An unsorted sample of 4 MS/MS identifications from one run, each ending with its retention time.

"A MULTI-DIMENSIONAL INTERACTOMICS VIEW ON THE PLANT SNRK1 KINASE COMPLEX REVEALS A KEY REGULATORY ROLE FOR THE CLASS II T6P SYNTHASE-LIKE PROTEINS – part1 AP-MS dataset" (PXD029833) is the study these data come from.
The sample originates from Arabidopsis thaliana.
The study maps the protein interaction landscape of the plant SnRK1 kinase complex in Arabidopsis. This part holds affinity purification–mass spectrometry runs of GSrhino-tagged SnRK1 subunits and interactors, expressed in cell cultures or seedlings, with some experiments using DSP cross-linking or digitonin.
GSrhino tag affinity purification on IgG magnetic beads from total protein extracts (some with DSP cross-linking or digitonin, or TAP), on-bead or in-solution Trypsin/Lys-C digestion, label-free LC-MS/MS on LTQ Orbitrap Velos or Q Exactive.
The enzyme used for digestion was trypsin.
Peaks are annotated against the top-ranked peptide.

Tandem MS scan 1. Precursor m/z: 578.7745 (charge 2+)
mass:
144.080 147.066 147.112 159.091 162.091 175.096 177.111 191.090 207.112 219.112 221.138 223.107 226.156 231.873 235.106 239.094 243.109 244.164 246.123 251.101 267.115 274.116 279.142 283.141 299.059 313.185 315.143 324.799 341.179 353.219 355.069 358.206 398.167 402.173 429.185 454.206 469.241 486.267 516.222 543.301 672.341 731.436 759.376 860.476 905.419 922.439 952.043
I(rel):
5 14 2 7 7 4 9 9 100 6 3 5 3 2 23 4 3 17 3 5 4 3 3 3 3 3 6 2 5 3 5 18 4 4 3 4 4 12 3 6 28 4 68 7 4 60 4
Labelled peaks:
147.112: y1 +K
244.164: y2 +P
358.206: y3 +N
486.267: y4 +Q
672.341: y5 +W
759.376: y6 +S
922.439: y7 +Y
235.106: b2 +SF
398.167: b3 +Y
226.156: y2-H2O
341.179: y3-NH3
469.241: y4-NH3
905.419: y7-NH3
207.112: a2
223.107: int. YS-CO
243.109: int. QN
246.123: int. SW-CO
251.101: int. YS
274.116: int. SW
315.143: int. WQ
402.173: int. SWQ
429.185: int. WQN
159.091: imm W
Peptide call: SFYSWQNPK - high, 99%
Elution time: 35.9 minutes

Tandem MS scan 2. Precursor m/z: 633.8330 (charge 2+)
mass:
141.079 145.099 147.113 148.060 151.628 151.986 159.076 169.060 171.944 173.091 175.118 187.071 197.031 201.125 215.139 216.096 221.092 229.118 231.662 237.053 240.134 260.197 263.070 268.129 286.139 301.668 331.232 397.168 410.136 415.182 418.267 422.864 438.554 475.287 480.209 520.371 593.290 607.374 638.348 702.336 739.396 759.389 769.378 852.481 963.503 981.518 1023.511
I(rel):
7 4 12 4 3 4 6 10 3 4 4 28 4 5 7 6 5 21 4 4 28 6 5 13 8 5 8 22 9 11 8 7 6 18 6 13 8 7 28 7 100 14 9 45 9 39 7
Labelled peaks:
147.113: y1 +K
260.197: y2 +I
331.232: y3 +A
418.267: y4 +S
475.287: y5 +G
638.348: y6 +Y
739.396: y7 +T
852.481: y8 +I
981.518: y9 +E
187.071: b2 +EG
286.139: b3 +V
415.182: b4 +E
169.060: b2-H2O
268.129: b3-H2O
397.168: b4-H2O
159.076: a2
215.139: int. IT
216.096: int. GSA
221.092: int. YG
229.118: int. VE
Peptide call: EGVEITYGSAIK - high, 99%
Elution time: 35.9 minutes

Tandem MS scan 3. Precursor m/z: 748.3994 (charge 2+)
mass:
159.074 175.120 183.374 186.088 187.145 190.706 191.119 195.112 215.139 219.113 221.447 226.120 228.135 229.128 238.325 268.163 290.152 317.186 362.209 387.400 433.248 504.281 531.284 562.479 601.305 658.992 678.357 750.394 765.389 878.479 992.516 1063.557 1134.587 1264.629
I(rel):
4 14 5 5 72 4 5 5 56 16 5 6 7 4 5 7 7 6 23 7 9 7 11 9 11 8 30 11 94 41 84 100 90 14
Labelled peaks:
175.120: y1 +R
531.284: y4 +NIE
678.357: y5 +F
765.389: y6 +S
878.479: y7 +L
992.516: y8 +N
1063.557: y9 +A
1134.587: y10 +A
215.139: b2 +TL
362.209: b3 +F
433.248: b4 +A
504.281: b5 +A
1264.629: y11-NH3
601.305: b6-NH3
187.145: a2
186.088: int. AN
191.119: int. FA-CO
219.113: int. FA
228.135: int. NL
290.152: int. FAA
Peptide call: TLFAANLSFNIER - high, 99%
Elution time: 47.1 minutes

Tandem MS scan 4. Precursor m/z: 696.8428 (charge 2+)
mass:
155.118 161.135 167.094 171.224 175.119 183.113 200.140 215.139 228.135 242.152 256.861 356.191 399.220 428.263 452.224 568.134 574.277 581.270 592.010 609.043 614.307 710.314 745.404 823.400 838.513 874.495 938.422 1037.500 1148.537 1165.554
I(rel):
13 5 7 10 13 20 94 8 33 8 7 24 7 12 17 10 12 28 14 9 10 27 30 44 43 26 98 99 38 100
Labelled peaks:
175.119: y1 +R
452.224: y3 +YN
581.270: y4 +E
710.314: y5 +E
823.400: y6 +L
938.422: y7 +D
1037.500: y8 +V
1165.554: y9 +Q
228.135: b2 +NI
356.191: b3 +Q
1148.537: y9-NH3
574.277: y9-H2O^2
200.140: a2
242.152: int. IQ
Peptide call: NIQVDLEEYNR - high, 99%
Elution time: 38.6 minutes